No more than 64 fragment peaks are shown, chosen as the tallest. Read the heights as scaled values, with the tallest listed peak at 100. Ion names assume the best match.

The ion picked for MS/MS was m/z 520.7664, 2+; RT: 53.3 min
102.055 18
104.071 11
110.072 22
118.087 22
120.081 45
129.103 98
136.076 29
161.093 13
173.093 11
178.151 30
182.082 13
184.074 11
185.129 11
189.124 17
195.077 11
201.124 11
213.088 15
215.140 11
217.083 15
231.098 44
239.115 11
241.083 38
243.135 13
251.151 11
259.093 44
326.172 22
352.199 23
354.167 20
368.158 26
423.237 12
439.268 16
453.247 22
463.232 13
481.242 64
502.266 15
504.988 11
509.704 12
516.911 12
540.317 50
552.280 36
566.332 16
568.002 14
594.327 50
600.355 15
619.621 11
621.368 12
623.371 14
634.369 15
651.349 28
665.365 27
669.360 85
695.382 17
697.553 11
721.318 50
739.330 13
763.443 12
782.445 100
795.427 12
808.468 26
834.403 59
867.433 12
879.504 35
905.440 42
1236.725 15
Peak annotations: 118.087 = y1 +V | 189.124 = y2 +A | 439.268 = y4 +HI | 540.317 = y5 +T | 669.360 = y6 +E | 782.445 = y7 +I | 259.093 = b2 +EE | 739.330 = b6 | 651.349 = y6-H2O | 241.083 = b2-H2O | 354.167 = b3-H2O | 721.318 = b6-H2O | 834.403 = b7-H2O | 905.440 = b8-H2O | 102.055 = a1 | 231.098 = a2 | 185.129 = int(IA) | 215.140 = int(EI-CO) | 239.115 = int(TH) | 243.135 = int(EI) | 251.151 = int(HI) | 352.199 = int(THI) | 368.158 = int(ETH) | 423.237 = int(THIA) | 481.242 = int(IETH) | 110.072 = H immonium
Proposed sequence: EEIETHIAV 0.99
Modified residues: none
Precursor error: -0.3 ppm
Explained intensity: 52%
Backbone bonds with an ion: 7 of 8
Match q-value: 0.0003
Protein match: RNA-binding protein MEX3A (MEX3A, A1L020)
Residues: 282-290
Precursor neutral mass: 1039.518 Da

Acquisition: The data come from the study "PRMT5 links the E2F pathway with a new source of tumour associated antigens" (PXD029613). Source species: Homo sapiens. Sample conditions: strain: HCT116; material: colon cancer cells. Keep in mind that nobody digested this sample with a protease before measuring it. The mass spectrometer used for acquisition was Orbitrap Fusion Lumos.